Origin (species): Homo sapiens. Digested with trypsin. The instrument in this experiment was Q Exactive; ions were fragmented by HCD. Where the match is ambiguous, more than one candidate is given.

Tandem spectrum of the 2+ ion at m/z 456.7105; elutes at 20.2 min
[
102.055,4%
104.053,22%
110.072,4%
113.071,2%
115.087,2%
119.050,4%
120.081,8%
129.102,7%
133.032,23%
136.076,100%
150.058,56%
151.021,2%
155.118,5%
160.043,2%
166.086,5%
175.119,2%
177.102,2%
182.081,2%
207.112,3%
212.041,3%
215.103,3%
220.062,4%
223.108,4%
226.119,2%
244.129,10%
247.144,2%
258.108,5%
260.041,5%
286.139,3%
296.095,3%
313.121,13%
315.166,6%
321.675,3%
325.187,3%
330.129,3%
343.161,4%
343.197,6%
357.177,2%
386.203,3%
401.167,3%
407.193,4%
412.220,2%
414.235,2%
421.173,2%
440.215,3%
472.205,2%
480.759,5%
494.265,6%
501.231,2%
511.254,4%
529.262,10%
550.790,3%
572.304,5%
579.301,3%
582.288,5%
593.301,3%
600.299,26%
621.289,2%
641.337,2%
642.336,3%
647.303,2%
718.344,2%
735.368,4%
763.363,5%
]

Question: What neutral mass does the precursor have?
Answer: Evaluating 2 × (m/z − 1.00728) gives 911.406 Da.

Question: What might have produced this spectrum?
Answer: KDVDAAYM
ID confidence: confident
Runners-up: none found

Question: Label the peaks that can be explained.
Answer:
Imm-Y 136.076
y1 150.058
b6 600.299
Imm-M 104.053
y2 313.121
b5 529.262
b2 244.129
b3 343.197
a6 572.304
DAA internal 258.108
b7 763.363
b6-18 582.288
b5-18 511.254
a7 735.368
b4-18 440.215
b3-18 325.187
DVDA internal 401.167
DVD internal 330.129
VDA internal 286.139
DV internal 215.103
b2-18 226.119
VDAA internal 357.177
DAAY internal 421.173

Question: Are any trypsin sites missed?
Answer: 1 in total, after K1.